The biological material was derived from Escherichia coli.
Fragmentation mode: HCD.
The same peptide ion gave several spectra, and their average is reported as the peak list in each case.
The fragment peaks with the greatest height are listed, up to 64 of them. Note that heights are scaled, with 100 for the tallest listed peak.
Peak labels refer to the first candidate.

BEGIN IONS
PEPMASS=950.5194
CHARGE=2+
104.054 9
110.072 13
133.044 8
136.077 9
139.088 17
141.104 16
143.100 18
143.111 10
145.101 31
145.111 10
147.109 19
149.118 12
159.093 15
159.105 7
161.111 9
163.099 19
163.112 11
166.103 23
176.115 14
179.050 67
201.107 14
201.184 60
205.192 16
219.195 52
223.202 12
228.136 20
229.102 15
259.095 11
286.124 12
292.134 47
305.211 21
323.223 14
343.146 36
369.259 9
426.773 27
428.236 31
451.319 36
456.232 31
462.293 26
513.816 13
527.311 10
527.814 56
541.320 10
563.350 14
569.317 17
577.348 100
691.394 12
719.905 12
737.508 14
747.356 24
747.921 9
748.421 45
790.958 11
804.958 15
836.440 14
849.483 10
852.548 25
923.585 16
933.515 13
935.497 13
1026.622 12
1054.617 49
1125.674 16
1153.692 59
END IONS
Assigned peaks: y1+ +C[+57.0215] at 179.05 | y2+ +L at 292.13 | y7+ at 747.36 | b1+ +[+304.2054]-K[+304.2054] at 737.51 | b2+ +D at 852.55 | b3+ +A at 923.59 | b4+ +M at 1054.62 | b5+ +V at 1153.69 | b7++ +PM at 691.39 | b8++ +G at 719.91 | b9++ +G at 748.42 | b10++ +L at 804.96 | a4+ at 1026.62 | int(GGL) at 228.14 | int(PMG) at 286.12 | int(PMGG) at 343.15 | int(PMGGL) at 456.23 | int(PMGGLL) at 569.32 | imm. M at 104.05 | imm. C(cam) at 133.04 | tag ion at 305.21
ID: [+304.2054]-K[+304.2054]DAMVPMGGLLC[+57.0215]
Probability correct: 0.99
Alternatives: -
Elemental formula: C68[13C]14H142N20[15N]2O22S3
Calculated mass: 1899.0242 Da
Cleavages seen: 10 of 11
Species: Escherichia coli
Order not shown by the fragments: P6-M7